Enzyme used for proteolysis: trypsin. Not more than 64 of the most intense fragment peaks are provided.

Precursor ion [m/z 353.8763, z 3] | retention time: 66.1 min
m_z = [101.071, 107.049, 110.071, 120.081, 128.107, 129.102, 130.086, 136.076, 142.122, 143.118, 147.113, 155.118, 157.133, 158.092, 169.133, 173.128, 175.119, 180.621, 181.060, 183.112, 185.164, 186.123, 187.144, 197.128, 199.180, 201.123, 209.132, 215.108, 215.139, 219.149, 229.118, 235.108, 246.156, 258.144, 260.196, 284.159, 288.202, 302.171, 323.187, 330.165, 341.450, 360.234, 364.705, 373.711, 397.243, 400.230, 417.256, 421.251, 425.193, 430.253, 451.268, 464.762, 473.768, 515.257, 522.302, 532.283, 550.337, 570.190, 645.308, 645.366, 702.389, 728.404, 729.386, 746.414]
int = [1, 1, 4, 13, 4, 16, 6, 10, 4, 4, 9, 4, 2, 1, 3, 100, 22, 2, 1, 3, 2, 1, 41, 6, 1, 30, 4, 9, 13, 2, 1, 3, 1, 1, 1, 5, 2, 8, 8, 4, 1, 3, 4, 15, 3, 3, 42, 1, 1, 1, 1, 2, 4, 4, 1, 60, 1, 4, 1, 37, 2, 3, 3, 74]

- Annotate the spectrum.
  y1-NH3 (158.092), a2 (173.128), y1 (175.119), y3²⁺ (180.621), b2-H2O (183.112), GK internal (186.123), IT-CO internal (187.144), IT-H2O internal (197.128), b2 (201.123), y4²⁺ (209.132), IT internal (215.139), LD internal (229.118), SIT-H2O internal (284.159), SIT internal (302.171), y6²⁺ (323.187), TLD internal (330.165), y3 (360.234), y7-H2O²⁺ (364.705), y7²⁺ (373.711), b4-H2O (397.243), y4-NH3 (400.230), y4 (417.256), y8-H2O²⁺ (421.251), y8²⁺ (430.253), y9-H2O²⁺ (464.762), y9²⁺ (473.768), y5-NH3 (515.257), y5 (532.283), y6 (645.366), y7-H2O (728.404), y7-NH3 (729.386), y7 (746.414)

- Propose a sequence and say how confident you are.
  ISITLDGGKR
Match confidence: firm
Competing matches: none in contention